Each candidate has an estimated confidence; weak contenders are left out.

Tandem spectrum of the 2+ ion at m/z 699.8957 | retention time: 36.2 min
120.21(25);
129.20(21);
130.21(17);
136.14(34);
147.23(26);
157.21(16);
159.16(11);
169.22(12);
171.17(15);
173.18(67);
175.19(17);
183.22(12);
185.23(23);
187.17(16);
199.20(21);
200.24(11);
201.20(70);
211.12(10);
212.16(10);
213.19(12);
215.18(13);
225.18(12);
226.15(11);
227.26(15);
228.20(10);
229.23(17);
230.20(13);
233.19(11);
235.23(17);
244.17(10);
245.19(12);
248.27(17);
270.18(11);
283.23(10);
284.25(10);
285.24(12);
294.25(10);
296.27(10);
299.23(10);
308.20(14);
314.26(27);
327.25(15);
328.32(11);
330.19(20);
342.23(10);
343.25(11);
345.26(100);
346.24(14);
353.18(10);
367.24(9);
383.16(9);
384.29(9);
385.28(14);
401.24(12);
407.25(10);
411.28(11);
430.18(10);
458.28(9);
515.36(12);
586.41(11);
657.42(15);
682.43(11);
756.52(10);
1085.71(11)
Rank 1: SLIAEEVAAGIPTK [near certain]
Modifications: none; Error: +0.2 ppm; Matched intensity: 41%; Backbone bonds with an ion: 11 of 13; From protein: palmitoyl-protein hydrolase (409201, A0A7M7R705); Organism: Apis mellifera; Residues whose order the peaks leave open: S1-L2
Fragment annotation: y3 345.26, b2 201.20, a2 173.18, b3 314.26, y1 147.23, y2 248.27, y7 657.42, y3-H2O 327.25, b4 385.28, b2-H2O 183.22, y5 515.36, y11 1085.71, y6 586.41, b3-H2O 296.27, y8 756.52, y4 458.28, b4-H2O 367.24

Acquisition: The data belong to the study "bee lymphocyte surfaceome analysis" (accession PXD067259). The analysed material came from Apis mellifera. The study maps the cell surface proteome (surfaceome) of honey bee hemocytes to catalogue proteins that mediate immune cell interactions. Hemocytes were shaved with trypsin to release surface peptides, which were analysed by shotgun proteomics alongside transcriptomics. The sample: material: hemocytes; extract: cell-surface tryptic shaving peptides. Cleaved with trypsin. Instrument: Orbitrap Exploris 240 (fragmentation by HCD). The fragment scans are low resolution (about ±0.5 m/z).